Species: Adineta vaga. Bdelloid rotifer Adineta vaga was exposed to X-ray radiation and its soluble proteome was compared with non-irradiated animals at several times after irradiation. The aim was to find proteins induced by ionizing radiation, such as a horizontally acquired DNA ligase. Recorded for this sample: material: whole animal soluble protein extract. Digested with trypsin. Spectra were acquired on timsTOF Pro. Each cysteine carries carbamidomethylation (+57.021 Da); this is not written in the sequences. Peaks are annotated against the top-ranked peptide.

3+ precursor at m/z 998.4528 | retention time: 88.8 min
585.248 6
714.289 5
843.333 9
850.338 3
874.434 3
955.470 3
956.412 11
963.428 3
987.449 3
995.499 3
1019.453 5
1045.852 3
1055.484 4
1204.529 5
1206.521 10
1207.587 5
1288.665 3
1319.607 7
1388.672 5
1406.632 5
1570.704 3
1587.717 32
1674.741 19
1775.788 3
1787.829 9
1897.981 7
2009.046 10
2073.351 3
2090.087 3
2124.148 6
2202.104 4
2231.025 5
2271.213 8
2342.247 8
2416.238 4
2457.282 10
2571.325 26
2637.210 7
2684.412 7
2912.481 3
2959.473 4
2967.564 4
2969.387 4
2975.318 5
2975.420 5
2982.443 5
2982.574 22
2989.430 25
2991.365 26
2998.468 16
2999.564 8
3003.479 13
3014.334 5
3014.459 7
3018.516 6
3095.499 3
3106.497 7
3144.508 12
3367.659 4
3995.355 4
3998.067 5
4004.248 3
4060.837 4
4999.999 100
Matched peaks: 585.248 y4; 714.289 y5 +E; 843.333 y6 +E; 956.412 y7 +L; 1055.484 y8 +V; 1587.717 y13; 1674.741 y14 +S; 1787.829 y15 +L; 987.449 y16++ +W; 2231.025 y19 +SLG; 850.338 b7; 963.428 b8 +L; 1206.521 b10 +GW; 1319.607 b11 +L; 1406.632 b12 +S; 1775.788 b16; 1570.704 y13-NH3
Top hit: LNDPYCSLGWLSPGQSYVLEEYCSR
Probability correct: 99%
Modifications: only the fixed ones; Chemical formula: C132H193N33O43S2; Explained intensity: 24%; Cleavages seen: 13 of 24; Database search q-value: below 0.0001; Order not fixed by the main ion series: L1-C6, P13-S16, Y22-R25